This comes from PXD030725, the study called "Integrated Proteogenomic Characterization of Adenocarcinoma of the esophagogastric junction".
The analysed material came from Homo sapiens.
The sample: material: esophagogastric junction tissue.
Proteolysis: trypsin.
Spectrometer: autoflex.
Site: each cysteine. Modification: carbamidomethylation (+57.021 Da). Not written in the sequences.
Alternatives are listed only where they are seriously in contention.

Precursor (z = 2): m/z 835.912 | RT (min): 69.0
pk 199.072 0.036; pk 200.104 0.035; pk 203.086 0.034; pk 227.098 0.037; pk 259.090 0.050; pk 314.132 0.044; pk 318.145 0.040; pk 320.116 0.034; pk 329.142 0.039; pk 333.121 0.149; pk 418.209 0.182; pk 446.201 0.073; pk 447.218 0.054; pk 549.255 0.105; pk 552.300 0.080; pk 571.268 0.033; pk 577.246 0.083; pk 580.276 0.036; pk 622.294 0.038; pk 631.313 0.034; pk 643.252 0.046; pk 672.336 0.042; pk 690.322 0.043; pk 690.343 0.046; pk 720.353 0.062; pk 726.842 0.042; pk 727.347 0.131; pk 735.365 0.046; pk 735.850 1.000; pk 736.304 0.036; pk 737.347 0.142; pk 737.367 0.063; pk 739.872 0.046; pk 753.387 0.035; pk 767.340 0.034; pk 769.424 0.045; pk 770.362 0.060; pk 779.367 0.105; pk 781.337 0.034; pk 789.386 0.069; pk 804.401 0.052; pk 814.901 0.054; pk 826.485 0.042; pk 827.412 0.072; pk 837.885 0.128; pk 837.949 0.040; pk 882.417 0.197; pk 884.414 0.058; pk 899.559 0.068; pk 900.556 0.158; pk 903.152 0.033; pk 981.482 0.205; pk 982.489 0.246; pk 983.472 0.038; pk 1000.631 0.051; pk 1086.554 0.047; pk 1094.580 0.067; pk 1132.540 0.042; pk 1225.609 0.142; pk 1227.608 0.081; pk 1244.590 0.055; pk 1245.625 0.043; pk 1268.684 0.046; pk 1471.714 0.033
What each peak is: 882.417 = y7, 981.482 = y8 +V, 1094.580 = y9 +L, 1225.609 = y10 +M, 333.121 = b4, 446.201 = b5 +I, 577.246 = b6 +M, 690.322 = b7 +L, 789.386 = b8 +V, 418.209 = a5, 827.412 = parent-NH3(2+), 318.145 = int M(ox)GI, 982.489 = y8+i
Candidate sequences:
1. GAM(ox)GIMLVYDITNEK (0.90)
Mods: oxidation on M3; Monoisotopic mass: 1669.8055 Da; Explained intensity: 29%; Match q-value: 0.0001; Stretches of unproven order: G1-G4, Y9-K15